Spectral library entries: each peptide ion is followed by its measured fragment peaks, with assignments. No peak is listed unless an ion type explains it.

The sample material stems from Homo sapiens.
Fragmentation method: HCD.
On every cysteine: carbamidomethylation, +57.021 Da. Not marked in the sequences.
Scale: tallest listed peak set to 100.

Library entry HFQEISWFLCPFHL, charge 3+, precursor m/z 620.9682
(102.055 | 7) = immonium E,
(110.072 | 25) = immonium H,
(120.081 | 100) = immonium F,
(133.043 | 8) = immonium C(cam),
(159.092 | 76) = immonium W,
(246.124 | 4) = internal SW-CO,
(257.141 | 8) = y_4 2+,
(269.161 | 42) = y_2,
(274.120 | 14) = internal SW,
(285.135 | 12) = b_2,
(382.187 | 8) = internal PFH,
(395.182 | 8) = b_3-H2O,
(416.229 | 10) = y_3,
(455.715 | 5) = b_7-H2O 2+,
(513.282 | 50) = y_4,
(542.234 | 30) = b_4,
(655.319 | 30) = b_5,
(673.314 | 38) = y_5,
(724.341 | 29) = b_6-H2O,
(742.352 | 23) = b_6,
(786.396 | 38) = y_6,
(910.427 | 14) = b_7-H2O,
(928.428 | 19) = b_7,
(933.462 | 21) = y_7
Assignment confidence: almost certain, 99%

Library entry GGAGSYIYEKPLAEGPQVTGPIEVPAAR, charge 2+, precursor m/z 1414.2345
(175.119 | 12) = y_1,
(414.246 | 39) = y_4,
(421.208 | 7) = internal YEK,
(465.209 | 6) = a_6,
(475.193 | 16) = b_6-H2O,
(493.204 | 13) = b_6,
(513.314 | 22) = y_5,
(578.294 | 15) = a_7,
(588.278 | 21) = b_7-H2O,
(606.288 | 16) = b_7,
(642.357 | 5) = y_6,
(741.356 | 7) = a_8,
(751.341 | 9) = b_8-H2O,
(769.352 | 10) = b_8,
(852.493 | 10) = y_8,
(880.383 | 14) = b_9-H2O,
(898.393 | 17) = b_9,
(901.493 | 5) = y_18 2+,
(909.514 | 19) = y_9,
(965.542 | 15) = y_19 2+,
(1010.563 | 24) = y_10,
(1026.489 | 16) = b_10,
(1030.063 | 6) = y_20 2+,
(1109.631 | 5) = y_11,
(1111.595 | 9) = y_21 2+,
(1168.136 | 5) = y_22 2+,
(1236.627 | 6) = b_12,
(1307.665 | 8) = b_13,
(1334.744 | 15) = y_13,
(1391.766 | 44) = y_14,
(1405.231 | 11) = precursor-H2O 2+,
(1436.706 | 14) = b_14,
(1520.807 | 20) = y_15,
(1591.844 | 16) = y_16,
(1801.983 | 100) = y_18,
(1930.076 | 12) = y_19,
(2059.123 | 6) = y_20,
(2222.186 | 5) = y_21
Assignment confidence: almost certain, 99%